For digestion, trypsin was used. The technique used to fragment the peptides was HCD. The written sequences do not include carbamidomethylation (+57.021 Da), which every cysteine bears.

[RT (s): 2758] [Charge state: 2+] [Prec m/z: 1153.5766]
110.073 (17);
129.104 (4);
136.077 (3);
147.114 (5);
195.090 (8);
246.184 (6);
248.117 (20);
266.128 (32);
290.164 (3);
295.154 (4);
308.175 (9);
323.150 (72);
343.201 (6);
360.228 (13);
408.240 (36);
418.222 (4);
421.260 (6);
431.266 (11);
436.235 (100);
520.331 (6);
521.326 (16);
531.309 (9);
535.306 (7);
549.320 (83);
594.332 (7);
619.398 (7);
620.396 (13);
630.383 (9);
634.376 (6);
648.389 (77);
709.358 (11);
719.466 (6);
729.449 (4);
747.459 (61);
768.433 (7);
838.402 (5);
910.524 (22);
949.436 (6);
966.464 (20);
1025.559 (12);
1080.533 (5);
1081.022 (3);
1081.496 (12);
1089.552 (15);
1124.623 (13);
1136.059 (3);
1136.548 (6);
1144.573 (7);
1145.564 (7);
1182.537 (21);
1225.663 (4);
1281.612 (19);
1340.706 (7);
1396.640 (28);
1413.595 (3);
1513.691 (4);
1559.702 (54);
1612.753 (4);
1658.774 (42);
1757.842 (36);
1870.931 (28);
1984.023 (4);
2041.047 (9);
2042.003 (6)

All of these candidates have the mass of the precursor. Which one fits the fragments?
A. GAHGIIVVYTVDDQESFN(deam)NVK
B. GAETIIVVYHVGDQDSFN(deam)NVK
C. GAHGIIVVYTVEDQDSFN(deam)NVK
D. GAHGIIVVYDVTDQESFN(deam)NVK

(D)
The matched b and y ions number 25 for A, 6 for B, 20 for C and 29 for D.

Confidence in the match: confident
Labelled peaks:
m/z 436.235: b5
m/z 549.320: b6
m/z 648.389: b7
m/z 323.150: b4
m/z 747.459: b8
m/z 1559.702: y13
m/z 1658.774: y14
m/z 1757.842: y15
m/z 408.240: a5
m/z 266.128: b3
m/z 1396.640: y12
m/z 1870.931: y16
m/z 910.524: b9
m/z 1182.537: y10
m/z 248.117: b3-H2O
m/z 966.464: y8
m/z 1281.612: y11
m/z 110.073: immonium H
m/z 521.326: a6
m/z 1089.552: y19 2+
m/z 360.228: y3
m/z 620.396: a7
m/z 1124.623: b11
m/z 1081.496: y9
m/z 1025.559: b10
m/z 709.358: y6
m/z 2041.047: y18
m/z 308.175: HGI internal
m/z 630.383: b7-H2O
m/z 531.309: b6-H2O
m/z 195.090: HG internal
m/z 1144.573: p-H2O 2+
m/z 1340.706: b13
m/z 949.436: y8-NH3
m/z 719.466: a8
m/z 421.260: HGII internal
m/z 343.201: y3-NH3
m/z 246.184: y2
m/z 838.402: y7
m/z 1080.533: b20 2+
m/z 147.114: y1
m/z 129.104: y1-H2O
m/z 295.154: a4
m/z 418.222: b5-H2O
m/z 1984.023: y17
m/z 1225.663: b12
m/z 729.449: b8-H2O
m/z 136.077: immonium Y